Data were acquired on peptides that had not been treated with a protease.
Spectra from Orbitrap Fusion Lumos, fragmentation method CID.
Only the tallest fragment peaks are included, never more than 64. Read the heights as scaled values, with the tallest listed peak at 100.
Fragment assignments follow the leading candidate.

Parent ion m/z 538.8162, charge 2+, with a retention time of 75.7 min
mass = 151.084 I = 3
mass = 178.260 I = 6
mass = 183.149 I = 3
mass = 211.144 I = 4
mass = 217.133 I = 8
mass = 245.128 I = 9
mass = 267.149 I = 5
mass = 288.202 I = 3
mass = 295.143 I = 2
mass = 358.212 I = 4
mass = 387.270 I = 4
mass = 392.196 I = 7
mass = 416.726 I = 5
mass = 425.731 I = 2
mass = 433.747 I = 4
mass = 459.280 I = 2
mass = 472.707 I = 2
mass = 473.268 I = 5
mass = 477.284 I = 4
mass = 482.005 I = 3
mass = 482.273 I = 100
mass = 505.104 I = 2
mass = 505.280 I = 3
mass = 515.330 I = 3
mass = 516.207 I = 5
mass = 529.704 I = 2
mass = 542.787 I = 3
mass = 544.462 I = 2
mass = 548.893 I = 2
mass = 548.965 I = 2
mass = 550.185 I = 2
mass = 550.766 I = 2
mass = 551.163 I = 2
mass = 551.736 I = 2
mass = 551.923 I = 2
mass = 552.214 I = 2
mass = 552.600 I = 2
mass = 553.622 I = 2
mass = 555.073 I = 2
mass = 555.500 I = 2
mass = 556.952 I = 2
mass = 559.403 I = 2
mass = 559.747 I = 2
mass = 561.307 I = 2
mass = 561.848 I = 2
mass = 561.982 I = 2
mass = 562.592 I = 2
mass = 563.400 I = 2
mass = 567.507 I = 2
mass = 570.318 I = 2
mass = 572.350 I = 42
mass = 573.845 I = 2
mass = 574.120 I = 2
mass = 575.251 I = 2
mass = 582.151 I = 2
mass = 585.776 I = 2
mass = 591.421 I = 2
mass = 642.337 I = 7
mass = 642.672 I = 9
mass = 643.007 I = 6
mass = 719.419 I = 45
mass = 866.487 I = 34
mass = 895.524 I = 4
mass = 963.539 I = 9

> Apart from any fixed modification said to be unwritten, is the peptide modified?
No.

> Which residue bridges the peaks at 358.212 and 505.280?
It works out to 147.068, which fits phenylalanine (F) (residue mass 147.068).

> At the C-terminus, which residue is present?
L/I, leucine or isoleucine.

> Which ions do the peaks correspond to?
{"y2+ +RL": 288.20, "y3+ +V": 387.27, "y4+ +Q": 515.33, "y5+ +G": 572.35, "y6+ +F": 719.42, "y7+ +F": 866.49, "y7++": 433.75, "y8+ +P": 963.54, "y8++": 482.27, "b2+ +IP": 211.14, "b3+ +F": 358.21, "b4+ +F": 505.28, "b8++": 473.27, "a2+": 183.15, "a4+": 477.28, "internal PF-CO": 217.13, "internal PF": 245.13, "internal FF-CO": 267.15, "internal FF": 295.14, "internal PFF": 392.20}

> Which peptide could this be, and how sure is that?
IPFFGQVRL
Probability: 99%

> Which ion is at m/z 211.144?
m/z 211.144 is due to b2+, that is, the first 2 residues (IP), charge 1+.